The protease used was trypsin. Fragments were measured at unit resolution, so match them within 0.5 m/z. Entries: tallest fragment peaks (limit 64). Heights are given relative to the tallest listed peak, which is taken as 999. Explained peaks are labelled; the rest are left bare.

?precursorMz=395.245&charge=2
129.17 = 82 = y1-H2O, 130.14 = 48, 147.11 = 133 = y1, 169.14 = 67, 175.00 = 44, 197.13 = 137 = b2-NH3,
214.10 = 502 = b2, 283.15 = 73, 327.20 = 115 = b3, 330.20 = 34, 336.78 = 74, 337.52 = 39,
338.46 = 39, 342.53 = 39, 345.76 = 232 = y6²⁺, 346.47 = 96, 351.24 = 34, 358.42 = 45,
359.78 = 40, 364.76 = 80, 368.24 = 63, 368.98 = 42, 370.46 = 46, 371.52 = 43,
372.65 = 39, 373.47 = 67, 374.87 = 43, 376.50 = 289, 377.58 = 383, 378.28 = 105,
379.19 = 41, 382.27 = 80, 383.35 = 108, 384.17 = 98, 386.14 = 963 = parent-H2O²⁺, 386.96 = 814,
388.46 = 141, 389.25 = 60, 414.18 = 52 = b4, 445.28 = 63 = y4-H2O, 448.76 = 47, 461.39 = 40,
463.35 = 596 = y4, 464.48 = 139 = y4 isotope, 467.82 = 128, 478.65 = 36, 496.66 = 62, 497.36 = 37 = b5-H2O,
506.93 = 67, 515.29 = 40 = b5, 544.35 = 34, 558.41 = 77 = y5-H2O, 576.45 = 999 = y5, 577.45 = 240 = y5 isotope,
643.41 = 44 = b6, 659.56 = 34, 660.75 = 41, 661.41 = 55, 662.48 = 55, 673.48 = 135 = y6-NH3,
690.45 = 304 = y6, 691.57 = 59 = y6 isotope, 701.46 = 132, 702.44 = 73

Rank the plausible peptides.
* VNLSTKK (99%)

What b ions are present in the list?
b2, b3, b4, b5 and b6.

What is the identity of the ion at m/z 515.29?
Identity of m/z 515.29: b5 - the first 5 residues (VNLST), charge 1+.